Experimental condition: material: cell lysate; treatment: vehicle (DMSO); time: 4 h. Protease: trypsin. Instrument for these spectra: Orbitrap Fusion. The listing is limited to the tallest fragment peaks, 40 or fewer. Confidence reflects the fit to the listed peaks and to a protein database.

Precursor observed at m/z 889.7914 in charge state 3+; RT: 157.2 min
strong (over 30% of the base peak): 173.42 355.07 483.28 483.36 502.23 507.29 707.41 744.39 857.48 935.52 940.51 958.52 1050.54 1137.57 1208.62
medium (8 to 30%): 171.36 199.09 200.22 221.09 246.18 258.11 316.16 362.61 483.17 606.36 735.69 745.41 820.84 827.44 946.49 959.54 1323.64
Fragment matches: 1137.57 y10, 707.41 y6, 857.48 b8, 507.29 y4, 958.52 b9, 1050.54 y9, 935.52 y8, 744.39 b7, 1208.62 y11, 502.23 int(PFAAD), 940.51 b9-H2O, 1323.64 y12, 606.36 y5, 246.18 y2, 316.16 int(PFA), 258.11 int(AEG)
Peptide call: LAEGLM(+15.99)LLTPFAADASDDLTVNFVK
Probability: 0.99
Mods: oxidation on M6 | Elemental formula: C120H191N27O39S | Calculated mass: 2666.3513 Da | Mass error: +0.4 ppm | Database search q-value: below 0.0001 | Organism: Enterocloster citroniae | Neutral mass: 2666.352 Da